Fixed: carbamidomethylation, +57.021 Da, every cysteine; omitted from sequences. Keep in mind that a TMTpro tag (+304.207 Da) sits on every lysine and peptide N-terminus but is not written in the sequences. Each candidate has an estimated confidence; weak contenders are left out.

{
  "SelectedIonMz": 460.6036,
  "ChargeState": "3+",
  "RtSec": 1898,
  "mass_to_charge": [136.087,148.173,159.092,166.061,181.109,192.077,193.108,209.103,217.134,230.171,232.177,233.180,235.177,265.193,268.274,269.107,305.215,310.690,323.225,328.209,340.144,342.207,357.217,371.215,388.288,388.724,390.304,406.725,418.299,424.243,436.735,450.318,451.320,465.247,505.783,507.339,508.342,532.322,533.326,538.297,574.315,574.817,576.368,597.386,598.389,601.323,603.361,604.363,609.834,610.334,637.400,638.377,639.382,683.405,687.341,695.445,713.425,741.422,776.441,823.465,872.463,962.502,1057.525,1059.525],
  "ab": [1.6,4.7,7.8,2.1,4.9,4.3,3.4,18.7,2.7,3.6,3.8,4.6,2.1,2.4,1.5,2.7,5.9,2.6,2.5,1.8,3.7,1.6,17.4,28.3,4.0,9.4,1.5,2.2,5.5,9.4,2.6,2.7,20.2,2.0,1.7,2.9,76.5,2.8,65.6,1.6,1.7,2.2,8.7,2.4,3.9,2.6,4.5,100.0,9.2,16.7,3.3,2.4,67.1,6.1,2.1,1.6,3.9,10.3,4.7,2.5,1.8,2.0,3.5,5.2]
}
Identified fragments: int(AH-CO) = 181.109; int(AH) = 209.103; int(HM) = 269.107; tag ion = 305.215; int(AHM) = 340.144; b4++ = 371.215; y4++ = 388.724; a1 = 390.304; b1 = 418.299; y5++ = 424.243; b5++ = 436.735; y1 = 451.320; b6++ = 465.247; y2 = 508.342; b2 = 533.326; a3 = 576.368; b3 = 604.363; y3 = 639.382; a4 = 713.425; b4 = 741.422; y4 = 776.441; b5 = 872.463; y6 = 962.502
Peptide: LDAHMGK
Reliability: 0.99
Molecular formula: C48[13C]14H104N12[15N]4O16S
Calculated mass: 1378.7888 Da
Explained intensity: 74%
Bonds covered: 6 of 6
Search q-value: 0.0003
From protein: Superkiller complex protein 3 (Skic3, F8VPK0)
Residues: 488-494
Precursor neutral mass: 1378.789 Da

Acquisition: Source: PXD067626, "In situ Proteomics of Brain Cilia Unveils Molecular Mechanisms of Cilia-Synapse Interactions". The sample derives from Mus musculus. The sample: extract: streptavidin-enriched biotinylated proteins; fraction: fraction 7. The peptides come from proteins digested with trypsin. Which fragmentation method? HCD.